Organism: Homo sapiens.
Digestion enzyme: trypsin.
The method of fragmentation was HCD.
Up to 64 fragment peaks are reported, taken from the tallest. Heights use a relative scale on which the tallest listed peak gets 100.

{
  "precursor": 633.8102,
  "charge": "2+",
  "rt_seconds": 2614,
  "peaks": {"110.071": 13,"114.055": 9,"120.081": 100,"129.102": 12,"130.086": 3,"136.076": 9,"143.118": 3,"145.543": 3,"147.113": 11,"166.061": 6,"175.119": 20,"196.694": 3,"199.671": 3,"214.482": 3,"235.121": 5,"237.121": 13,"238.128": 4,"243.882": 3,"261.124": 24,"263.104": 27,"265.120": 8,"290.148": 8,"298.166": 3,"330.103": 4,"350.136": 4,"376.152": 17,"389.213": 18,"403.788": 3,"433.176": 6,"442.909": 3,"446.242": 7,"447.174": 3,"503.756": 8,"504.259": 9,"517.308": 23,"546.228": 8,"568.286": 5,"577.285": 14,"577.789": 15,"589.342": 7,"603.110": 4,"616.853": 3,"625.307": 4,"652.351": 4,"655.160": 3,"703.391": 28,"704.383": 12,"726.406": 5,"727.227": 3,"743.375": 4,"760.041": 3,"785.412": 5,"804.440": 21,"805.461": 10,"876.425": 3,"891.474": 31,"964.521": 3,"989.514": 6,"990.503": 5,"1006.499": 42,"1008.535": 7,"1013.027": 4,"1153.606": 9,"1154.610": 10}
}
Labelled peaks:
175.119,y1
290.148,y2
389.213,y3
517.308,y4
703.391,y5
804.440,y6
891.474,y7
446.242,y7++
1006.499,y8
503.756,y8++
577.285,y9++
114.055,b1
261.124,b2
376.152,b3
568.286,y9-H2O++
546.228,b5-H2O
625.307,parent-NH3++
263.104,internal FD
350.136,internal FDS
120.081,immonium F
504.259,y8++ M+1
577.789,y9++ M+1
Hits:
  [Acetyl]-AFDSTWKVDR (prob. 99%)
Modified residues: acetylation on the N-terminus
Formula: C57H83N15O18
Theoretical neutral mass: 1265.6041 Da
Precursor error: +1.4 ppm
Explained intensity: 66%
Backbone bonds with an ion: 9 of 9
Protein match: Fatty acid-binding protein, intestinal (FABP2, P12104)
Taxon: Homo sapiens
Precursor neutral mass: 1265.606 Da
Residues whose order the peaks leave open: none